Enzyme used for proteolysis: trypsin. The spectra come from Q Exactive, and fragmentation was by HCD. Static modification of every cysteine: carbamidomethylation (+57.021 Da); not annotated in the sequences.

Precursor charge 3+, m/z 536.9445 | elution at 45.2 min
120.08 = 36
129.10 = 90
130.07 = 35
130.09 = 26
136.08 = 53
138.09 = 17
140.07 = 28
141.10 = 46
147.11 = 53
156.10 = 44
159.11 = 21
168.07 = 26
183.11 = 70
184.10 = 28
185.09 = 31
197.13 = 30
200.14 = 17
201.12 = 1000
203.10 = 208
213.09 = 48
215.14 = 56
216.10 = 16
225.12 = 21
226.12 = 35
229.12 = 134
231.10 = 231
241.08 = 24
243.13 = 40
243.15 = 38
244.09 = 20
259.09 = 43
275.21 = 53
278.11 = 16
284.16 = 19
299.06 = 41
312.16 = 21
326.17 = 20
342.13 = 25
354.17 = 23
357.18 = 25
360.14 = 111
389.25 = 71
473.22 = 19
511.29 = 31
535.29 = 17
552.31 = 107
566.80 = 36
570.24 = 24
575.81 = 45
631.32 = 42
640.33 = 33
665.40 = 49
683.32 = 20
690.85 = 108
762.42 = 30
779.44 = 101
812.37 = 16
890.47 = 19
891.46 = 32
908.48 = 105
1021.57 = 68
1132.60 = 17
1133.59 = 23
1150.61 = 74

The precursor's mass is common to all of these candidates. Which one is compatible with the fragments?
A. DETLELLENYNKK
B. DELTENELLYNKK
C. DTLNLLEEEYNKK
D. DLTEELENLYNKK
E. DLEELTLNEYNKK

D

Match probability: 0.99
Assignments: [(129.10, "y_1-H2O"), (130.09, "y_1-NH3"), (136.08, "imm(Y)"), (147.11, "y_1"), (197.13, "internal LT-H2O"), (201.12, "a_2"), (203.10, "internal TE-CO"), (213.09, "internal TE-H2O"), (215.14, "internal LT"), (216.10, "internal EN-CO"), (225.12, "internal EL-H2O"), (229.12, "b_2"), (231.10, "internal TE"), (241.08, "internal EE-H2O"), (243.13, "internal EL"), (243.15, "internal NK"), (244.09, "internal EN"), (259.09, "internal EE"), (275.21, "y_2"), (278.11, "internal YN"), (312.16, "b_3-H2O"), (342.13, "internal TEE-H2O"), (357.18, "internal LEN"), (360.14, "internal TEE"), (389.25, "y_3"), (473.22, "internal LTEE"), (511.29, "y_8^2+"), (535.29, "y_4-NH3"), (552.31, "y_4"), (566.80, "y_9-H2O^2+"), (570.24, "b_5-H2O"), (575.81, "y_9^2+"), (631.32, "y_10-H2O^2+"), (640.33, "y_10^2+"), (665.40, "y_5"), (683.32, "b_6-H2O"), (690.85, "y_11^2+"), (762.42, "y_6-NH3"), (779.44, "y_6"), (812.37, "b_7-H2O"), (890.47, "y_7-H2O"), (891.46, "y_7-NH3"), (908.48, "y_7"), (1021.57, "y_8"), (1132.60, "y_9-H2O"), (1133.59, "y_9-NH3"), (1150.61, "y_9")]